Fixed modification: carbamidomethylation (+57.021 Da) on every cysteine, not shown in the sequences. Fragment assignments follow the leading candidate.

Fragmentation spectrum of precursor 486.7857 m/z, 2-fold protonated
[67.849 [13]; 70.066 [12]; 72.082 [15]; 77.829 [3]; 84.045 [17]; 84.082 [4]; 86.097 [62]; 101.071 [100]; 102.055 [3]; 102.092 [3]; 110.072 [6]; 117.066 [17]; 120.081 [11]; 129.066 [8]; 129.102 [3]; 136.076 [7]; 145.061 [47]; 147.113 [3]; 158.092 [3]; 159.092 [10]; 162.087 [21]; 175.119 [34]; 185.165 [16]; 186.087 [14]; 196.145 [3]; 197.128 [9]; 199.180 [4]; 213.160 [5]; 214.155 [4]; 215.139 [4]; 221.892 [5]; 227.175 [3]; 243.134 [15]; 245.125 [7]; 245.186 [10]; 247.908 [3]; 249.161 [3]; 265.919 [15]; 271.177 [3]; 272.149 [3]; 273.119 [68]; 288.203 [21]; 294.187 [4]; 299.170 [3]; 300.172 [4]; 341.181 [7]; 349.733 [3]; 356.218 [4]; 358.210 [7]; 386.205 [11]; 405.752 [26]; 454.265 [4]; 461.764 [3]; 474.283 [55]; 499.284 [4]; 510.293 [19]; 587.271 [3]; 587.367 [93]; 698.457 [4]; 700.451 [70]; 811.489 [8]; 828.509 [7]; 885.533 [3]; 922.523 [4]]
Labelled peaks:
mz,ion
175.119,y1
288.203,y2
474.283,y3
587.367,y4
294.187,y4²⁺
700.451,y5
828.509,y6
885.533,y7
145.061,b2
273.119,b3
386.205,b4
499.284,b5
158.092,y1-NH3
271.177,y2-NH3
811.489,y6-NH3
117.066,a2
245.125,a3
358.210,a4
186.087,int GQ
199.180,int IL-CO
227.175,int IL
299.170,int GQI
300.172,int LW
84.045,imm. Q-NH3
86.097,imm. L/I
101.071,imm. Q
159.092,imm. W
Candidate peptides:
1. SGQILWIR (confidence 99%)
Mods: none | Chemical formula: C45H73N13O11 | Monoisotopic mass: 971.5553 Da | Error: +1.6 ppm | Explained intensity: 70% | Protein: Calcium-transporting ATPase (WBGene00203721, A0A2A6CBV6) | Species: Pristionchus pacificus | Order not fixed by the main ion series: none

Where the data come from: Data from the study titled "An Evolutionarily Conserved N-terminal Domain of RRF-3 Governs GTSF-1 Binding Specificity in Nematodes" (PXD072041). The study's record names Caenorhabditis briggsae and Pristionchus pacificus. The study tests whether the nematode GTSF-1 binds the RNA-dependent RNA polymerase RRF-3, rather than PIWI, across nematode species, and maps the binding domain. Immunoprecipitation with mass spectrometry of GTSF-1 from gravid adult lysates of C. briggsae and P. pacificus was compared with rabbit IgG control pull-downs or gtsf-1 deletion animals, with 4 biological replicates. Gravid adult lysate immunoprecipitation; short SDS-PAGE run, in-gel trypsin digestion, StageTip desalting; nano-LC C18 94 min gradient on Q Exactive Plus, top 10 data-dependent acquisition, label-free quantification with MaxQuant. The sample: material: whole animals (gravid adults); genotype: wild type; treatment: IgG control (rabbit IgG); time: adult; extract: immunoprecipitation. Protease for the digest: trypsin. Instrument: Q Exactive Plus, HCD.